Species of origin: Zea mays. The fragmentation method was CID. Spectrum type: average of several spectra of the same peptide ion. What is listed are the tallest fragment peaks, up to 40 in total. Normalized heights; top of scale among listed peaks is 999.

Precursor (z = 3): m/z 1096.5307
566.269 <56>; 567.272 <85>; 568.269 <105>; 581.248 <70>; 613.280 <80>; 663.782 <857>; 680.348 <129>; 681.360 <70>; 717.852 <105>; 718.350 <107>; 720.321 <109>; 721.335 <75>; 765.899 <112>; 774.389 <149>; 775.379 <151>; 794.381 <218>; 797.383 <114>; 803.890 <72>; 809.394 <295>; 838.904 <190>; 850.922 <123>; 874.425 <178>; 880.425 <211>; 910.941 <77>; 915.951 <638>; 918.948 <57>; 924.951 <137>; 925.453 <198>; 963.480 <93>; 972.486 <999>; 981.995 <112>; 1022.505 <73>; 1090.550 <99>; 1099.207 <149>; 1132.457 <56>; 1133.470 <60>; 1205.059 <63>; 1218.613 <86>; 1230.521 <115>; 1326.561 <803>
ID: AATPPELEAPLQDTLEATLPPPAADGAHTDMF
P(correct): 90%
Next best: n/a
Modified residues: none
Chemical formula: C145H223N35O50S
Monoisotopic mass: 3286.5704 Da
Share of listed intensity explained: 39%
Bond coverage: 9 of 31
Annotation: 566.269 internal PPELE; 567.272 b6; 663.782 y13^2; 680.348 b7; 681.360 b7 M+1; 720.321 y14^2; 809.394 b8; 880.425 b9; 1090.550 b11; 1132.457 y11; 1133.470 y11 M+1; 1218.613 b12; 1326.561 y13